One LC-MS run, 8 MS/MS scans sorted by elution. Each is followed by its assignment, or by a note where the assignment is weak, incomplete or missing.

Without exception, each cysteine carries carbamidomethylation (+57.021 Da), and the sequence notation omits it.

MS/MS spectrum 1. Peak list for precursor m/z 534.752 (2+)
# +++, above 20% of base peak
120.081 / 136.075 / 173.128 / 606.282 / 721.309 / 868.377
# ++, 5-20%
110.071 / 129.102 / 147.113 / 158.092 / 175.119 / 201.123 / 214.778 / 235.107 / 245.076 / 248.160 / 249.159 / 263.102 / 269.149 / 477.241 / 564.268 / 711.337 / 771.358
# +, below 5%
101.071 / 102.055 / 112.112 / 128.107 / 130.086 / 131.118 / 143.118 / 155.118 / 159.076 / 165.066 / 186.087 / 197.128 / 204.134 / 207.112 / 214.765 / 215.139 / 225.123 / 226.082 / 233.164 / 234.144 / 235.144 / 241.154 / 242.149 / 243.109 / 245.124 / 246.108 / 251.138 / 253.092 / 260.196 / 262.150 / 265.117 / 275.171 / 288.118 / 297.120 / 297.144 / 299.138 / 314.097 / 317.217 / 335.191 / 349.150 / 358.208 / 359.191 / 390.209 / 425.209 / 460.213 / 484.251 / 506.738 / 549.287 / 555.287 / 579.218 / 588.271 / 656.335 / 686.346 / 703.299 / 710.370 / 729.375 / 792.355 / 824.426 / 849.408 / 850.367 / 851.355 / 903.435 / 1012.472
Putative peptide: SIFDESQSR
P(correct): 0.55
Alternatives: SLFDESQSR, probability 0.40
Leucine and isoleucine cannot be told apart here.
Observed mass: 1067.489 Da
Ions assigned for the first candidate:
175.119: y1 +R
262.150: y2 +S
390.209: y3 +Q
477.241: y4 +S
606.282: y5 +E
721.309: y6 +D
868.377: y7 +F
201.123: b2 +SI
158.092: y1-NH3
245.124: y2-NH3
460.213: y4-NH3
588.271: y5-H2O
703.299: y6-H2O
850.367: y7-H2O
851.355: y7-NH3
173.128: a2
235.107: internal-FD-CO
245.076: internal-DE
263.102: internal-FD
101.071: Imm-Q
102.055: Imm-E
120.081: Imm-F

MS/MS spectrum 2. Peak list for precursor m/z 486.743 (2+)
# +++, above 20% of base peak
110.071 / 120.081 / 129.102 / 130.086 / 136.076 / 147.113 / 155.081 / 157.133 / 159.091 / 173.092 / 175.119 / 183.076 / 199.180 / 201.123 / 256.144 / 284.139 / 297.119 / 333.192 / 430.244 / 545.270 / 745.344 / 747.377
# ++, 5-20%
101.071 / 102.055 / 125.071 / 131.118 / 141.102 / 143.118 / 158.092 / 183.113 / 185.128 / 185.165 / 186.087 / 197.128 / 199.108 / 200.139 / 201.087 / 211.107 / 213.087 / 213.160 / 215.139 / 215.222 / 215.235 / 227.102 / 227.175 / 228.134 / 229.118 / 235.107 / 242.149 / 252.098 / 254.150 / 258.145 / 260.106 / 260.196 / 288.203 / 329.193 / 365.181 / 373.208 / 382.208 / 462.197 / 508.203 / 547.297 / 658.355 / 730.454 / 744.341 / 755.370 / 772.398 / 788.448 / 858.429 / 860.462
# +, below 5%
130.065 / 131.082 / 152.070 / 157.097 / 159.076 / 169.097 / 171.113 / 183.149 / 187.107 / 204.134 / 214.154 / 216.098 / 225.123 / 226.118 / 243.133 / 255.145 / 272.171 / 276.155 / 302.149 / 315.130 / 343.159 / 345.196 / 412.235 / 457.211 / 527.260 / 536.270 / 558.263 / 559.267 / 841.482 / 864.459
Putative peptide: EANLDPWK
P(correct): 0.95
Alternatives: none
Bonds covered: 6 of 7 | Observed mass: 971.471 Da
Ions assigned:
147.113: y1 +K
333.192: y2 +W
430.244: y3 +P
545.270: y4 +D
658.355: y5 +L
772.398: y6 +N
201.087: b2 +EA
315.130: b3 +N
129.102: y1-H2O
130.086: y1-NH3
412.235: y3-H2O
527.260: y4-H2O
755.370: y6-NH3
183.076: b2-H2O
297.119: b3-H2O
102.055: a1
173.092: a2
343.159: internal-NLD
159.091: Imm-W

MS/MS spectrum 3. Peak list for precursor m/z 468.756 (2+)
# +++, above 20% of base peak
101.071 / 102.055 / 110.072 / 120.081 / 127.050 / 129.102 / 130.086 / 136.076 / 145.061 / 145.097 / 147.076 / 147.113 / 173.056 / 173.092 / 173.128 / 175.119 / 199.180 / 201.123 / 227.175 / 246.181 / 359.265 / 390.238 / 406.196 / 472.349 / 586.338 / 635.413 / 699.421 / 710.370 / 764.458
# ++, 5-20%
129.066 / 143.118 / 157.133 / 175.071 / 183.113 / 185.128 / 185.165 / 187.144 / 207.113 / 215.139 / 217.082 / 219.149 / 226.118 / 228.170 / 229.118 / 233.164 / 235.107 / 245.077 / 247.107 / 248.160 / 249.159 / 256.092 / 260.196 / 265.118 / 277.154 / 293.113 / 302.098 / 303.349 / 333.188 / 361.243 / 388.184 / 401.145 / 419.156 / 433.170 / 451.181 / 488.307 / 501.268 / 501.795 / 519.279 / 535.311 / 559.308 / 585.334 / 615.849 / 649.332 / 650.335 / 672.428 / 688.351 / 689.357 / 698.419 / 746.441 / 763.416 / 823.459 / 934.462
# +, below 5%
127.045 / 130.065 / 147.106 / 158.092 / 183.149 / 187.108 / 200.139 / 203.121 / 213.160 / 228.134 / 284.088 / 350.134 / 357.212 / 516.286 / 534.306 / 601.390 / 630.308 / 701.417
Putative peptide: GDEYLLVK
P(correct): 0.95
Alternatives: none
Bonds covered: 6 of 7 | Observed mass: 935.497 Da
Ions assigned:
147.113: y1 +K
246.181: y2 +V
359.265: y3 +L
472.349: y4 +L
635.413: y5 +Y
764.458: y6 +E
173.056: b2 +GD
302.098: b3 +E
129.102: y1-H2O
130.086: y1-NH3
228.170: y2-H2O
746.441: y6-H2O
284.088: b3-H2O
145.061: a2
388.184: internal-EYL-H2O
390.238: internal-YLL
406.196: internal-EYL
519.279: internal-EYLL
102.055: Imm-E
136.076: Imm-Y

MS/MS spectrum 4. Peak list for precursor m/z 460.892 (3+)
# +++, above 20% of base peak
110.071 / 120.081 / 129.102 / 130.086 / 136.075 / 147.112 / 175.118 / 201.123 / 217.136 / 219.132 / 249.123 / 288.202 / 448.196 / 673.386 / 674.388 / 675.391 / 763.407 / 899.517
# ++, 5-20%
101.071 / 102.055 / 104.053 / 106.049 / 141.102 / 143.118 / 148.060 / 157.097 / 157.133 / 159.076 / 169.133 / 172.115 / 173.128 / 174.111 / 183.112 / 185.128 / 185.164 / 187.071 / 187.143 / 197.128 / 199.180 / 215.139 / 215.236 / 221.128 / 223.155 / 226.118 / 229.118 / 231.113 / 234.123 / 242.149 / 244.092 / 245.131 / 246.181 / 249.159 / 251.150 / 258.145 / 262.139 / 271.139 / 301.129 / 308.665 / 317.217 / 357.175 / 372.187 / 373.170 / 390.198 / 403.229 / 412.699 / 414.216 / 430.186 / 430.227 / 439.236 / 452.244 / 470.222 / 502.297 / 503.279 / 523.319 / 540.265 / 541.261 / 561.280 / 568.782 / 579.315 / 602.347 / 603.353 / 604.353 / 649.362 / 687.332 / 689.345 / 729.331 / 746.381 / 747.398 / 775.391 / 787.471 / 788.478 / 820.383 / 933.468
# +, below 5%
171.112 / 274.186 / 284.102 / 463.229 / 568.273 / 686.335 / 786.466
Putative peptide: FYHLMGELQDK
P(correct): 0.98
Alternatives: none
Bonds covered: 7 of 10 | Observed mass: 1379.654 Da
Ions assigned:
147.112: y1 +K
262.139: y2 +D
390.198: y3 +Q
503.279: y4 +L
689.345: y6 +GE
820.383: y7 +M
933.468: y8 +L
448.196: b3 +FYH
561.280: b4 +L
129.102: y1-H2O
130.086: y1-NH3
372.187: y3-H2O
373.170: y3-NH3
430.186: b3-H2O
357.175: internal-LQD
101.071: Imm-Q
102.055: Imm-E
104.053: Imm-M
110.071: Imm-H
120.081: Imm-F
136.075: Imm-Y

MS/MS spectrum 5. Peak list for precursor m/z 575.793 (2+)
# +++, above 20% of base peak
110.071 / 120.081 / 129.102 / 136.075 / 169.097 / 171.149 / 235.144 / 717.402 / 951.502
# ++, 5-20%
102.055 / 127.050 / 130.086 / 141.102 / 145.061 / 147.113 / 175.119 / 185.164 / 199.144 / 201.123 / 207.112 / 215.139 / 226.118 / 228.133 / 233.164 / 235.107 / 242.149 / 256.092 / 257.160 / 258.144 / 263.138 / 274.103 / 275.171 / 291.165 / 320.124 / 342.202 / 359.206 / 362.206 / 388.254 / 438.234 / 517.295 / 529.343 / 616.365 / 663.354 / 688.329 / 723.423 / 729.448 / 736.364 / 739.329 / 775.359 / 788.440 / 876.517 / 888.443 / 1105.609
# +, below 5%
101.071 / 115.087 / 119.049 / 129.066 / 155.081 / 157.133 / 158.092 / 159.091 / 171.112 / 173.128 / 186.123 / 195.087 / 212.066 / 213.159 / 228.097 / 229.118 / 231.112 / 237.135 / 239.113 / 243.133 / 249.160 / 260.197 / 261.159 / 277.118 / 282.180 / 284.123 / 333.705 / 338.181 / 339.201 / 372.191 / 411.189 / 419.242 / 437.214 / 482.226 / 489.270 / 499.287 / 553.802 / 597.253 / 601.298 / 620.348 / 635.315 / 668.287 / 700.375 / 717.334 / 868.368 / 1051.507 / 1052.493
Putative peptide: VYLSSYFSGK
P(correct): 0.99
Alternatives: none
Bonds covered: 8 of 9 | Observed mass: 1149.571 Da
Ions assigned:
147.113: y1 +K
291.165: y3 +SG
438.234: y4 +F
601.298: y5 +Y
688.329: y6 +S
775.359: y7 +S
888.443: y8 +L
1051.507: y9 +Y
263.138: b2 +VY
129.102: y1-H2O
130.086: y1-NH3
186.123: y2-H2O
235.144: a2
120.081: Imm-F
136.075: Imm-Y

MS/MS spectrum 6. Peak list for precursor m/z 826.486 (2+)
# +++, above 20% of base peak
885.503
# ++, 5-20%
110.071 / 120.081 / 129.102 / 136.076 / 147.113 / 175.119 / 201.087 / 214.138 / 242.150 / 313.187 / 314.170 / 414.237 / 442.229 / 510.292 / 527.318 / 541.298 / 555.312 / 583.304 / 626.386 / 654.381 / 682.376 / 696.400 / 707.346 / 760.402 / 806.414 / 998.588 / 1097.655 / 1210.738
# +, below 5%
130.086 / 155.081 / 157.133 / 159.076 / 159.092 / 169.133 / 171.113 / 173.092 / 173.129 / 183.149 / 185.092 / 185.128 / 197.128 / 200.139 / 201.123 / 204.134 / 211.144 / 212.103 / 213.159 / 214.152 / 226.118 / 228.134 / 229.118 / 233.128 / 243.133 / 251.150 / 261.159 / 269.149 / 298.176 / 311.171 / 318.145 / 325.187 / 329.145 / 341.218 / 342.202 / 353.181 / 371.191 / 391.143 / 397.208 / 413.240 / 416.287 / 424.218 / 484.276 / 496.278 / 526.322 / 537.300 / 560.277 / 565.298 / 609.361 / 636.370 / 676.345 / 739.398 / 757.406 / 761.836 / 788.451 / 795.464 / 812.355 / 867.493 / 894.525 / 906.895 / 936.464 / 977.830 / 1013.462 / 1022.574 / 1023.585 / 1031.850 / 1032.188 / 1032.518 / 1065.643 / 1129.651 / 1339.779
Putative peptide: unidentified
Observed mass: 1650.957 Da

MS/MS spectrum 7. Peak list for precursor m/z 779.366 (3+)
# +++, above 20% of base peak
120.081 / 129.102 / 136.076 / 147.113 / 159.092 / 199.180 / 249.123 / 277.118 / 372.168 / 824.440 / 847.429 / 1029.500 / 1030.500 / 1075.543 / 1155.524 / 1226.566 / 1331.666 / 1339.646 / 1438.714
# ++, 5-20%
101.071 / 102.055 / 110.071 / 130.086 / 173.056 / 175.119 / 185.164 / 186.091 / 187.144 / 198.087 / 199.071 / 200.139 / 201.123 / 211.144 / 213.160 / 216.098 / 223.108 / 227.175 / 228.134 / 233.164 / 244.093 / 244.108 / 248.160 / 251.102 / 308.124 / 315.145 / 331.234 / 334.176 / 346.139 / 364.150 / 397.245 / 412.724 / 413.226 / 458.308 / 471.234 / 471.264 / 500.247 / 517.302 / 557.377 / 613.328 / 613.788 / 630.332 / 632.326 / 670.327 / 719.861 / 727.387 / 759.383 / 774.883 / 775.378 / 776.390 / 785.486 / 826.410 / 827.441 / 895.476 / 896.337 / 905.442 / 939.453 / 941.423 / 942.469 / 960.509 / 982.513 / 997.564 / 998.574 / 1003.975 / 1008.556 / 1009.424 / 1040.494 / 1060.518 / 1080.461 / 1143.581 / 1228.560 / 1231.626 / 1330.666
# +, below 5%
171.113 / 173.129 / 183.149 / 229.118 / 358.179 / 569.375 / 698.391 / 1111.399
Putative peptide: no reliable match
Observed mass: 2335.076 Da

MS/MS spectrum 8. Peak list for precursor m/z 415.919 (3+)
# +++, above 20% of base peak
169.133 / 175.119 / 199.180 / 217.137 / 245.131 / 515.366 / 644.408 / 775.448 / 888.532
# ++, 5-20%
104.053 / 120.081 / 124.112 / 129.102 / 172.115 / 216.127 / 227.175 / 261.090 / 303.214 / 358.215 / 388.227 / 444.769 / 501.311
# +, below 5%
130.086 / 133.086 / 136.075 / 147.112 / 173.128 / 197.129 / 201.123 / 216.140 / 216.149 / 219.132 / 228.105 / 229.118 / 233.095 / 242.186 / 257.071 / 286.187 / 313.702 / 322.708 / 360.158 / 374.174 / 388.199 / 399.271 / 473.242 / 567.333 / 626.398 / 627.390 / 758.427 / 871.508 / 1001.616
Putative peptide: ILMIMVIERK
P(correct): 0.95
Alternatives: none
Bonds covered: 6 of 9 | Observed mass: 1244.735 Da
Ions assigned:
147.112: y1 +K
303.214: y2 +R
644.408: y5 +VIE
322.708: y5²⁺
775.448: y6 +M
388.227: y6²⁺
888.532: y7 +I
444.769: y7²⁺
227.175: b2 +IL
358.215: b3 +M
129.102: y1-H2O
130.086: y1-NH3
286.187: y2-NH3
626.398: y5-H2O
313.702: y5-H2O²⁺
758.427: y6-NH3
871.508: y7-NH3
199.180: a2
217.137: internal-LM-CO
245.131: internal-LM
473.242: internal-MVIE
104.053: Imm-M

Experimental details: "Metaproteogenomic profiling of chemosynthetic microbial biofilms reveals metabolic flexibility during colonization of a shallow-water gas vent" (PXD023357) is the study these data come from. Proteins extracted in Laemmli buffer with DTT, sonication, 95 °C, then urea; SDS-PAGE in-gel tryptic digest; label-free nanoLC-MS/MS on C18 with Q Exactive HF, data-dependent top-20 HCD; X!Tandem search against metagenomes. Recorded for this sample: organism: microbial mat metagenome (Epsilon- and Gammaproteobacteria); material: filamentous microbial biofilm; setting: shallow-water marine gas vent, about 3 m depth; extract: total protein, Laemmli buffer and urea, in-gel trypsin digest; method: label-free nanoLC-MS/MS, C18, Q Exactive HF, data-dependent acquisition. The proteins had been digested by trypsin.